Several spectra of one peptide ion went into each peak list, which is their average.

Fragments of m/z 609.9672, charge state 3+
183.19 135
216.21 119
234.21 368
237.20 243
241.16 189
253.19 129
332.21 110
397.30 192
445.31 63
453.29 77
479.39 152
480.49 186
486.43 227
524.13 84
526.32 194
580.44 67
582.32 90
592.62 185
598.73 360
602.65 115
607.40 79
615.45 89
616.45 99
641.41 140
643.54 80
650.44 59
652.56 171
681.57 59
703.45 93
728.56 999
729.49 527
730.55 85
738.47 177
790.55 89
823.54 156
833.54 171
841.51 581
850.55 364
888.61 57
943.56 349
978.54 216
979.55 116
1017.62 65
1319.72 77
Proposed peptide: NGSLHDLLHLSDEYSK
ID confidence: 0.99
Modified residues: none
Cleavages seen: 9 of 15
Peaks accounted for:
- y6, 728.56
- y7, 841.51
- y6 isotope, 729.49
- y2, 234.21
- b8, 850.55
- y8, 978.54
- y4, 526.32
- y3, 397.30
- b3-H2O, 241.16
- y7-H2O, 823.54
- y5, 641.41
- y2-H2O, 216.21
- y8 isotope, 979.55
- y13+++, 524.13
- b6-NH3, 607.40
- y11, 1319.72

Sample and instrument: The sample was taken from Zea mays. Fragmentation method: HCD. Expect fragment mass errors of up to 0.5 m/z.